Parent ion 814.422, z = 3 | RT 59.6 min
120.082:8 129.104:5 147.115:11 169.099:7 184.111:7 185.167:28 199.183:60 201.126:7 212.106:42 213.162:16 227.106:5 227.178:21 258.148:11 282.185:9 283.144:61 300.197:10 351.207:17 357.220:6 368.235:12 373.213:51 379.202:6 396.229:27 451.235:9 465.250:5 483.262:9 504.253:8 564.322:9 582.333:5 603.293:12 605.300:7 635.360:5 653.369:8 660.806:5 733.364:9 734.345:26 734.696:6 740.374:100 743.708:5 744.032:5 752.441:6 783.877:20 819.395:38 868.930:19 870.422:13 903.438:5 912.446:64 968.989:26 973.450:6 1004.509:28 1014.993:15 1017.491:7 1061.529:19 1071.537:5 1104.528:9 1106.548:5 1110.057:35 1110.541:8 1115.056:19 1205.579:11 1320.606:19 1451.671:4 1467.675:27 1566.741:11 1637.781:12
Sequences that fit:
1. VLSLGSTALQPLAEQVGTSFQEK, carrying a calcium ion in place of two protons (+37.947 Da) at an undetermined site (unlikely)
Precursor neutral mass: 2440.244 Da
Explained peaks: 120.082 F immonium, 129.104 y1-H2O+, 147.115 y1+, 185.167 a2+, 213.162 b2+, 258.148 y2-H2O+, 282.185 b3-H2O+, 300.197 b3+, 743.708 y21+++, 1014.993 y19++, 1071.537 y20++, 1106.548 y21-NH3++, 1115.056 y21++

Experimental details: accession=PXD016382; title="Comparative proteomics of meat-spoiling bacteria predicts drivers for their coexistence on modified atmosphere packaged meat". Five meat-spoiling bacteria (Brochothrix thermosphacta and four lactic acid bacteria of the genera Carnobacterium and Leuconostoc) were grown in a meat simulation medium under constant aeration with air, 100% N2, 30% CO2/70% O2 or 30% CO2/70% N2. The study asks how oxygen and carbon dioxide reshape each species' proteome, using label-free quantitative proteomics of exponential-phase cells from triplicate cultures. The sample: material: bacterial cells; medium: meat simulation medium; time: exponential growth phase. Cleaved with trypsin. For these measurements the instrument was Q Exactive HF-X and fragmentation was done by HCD.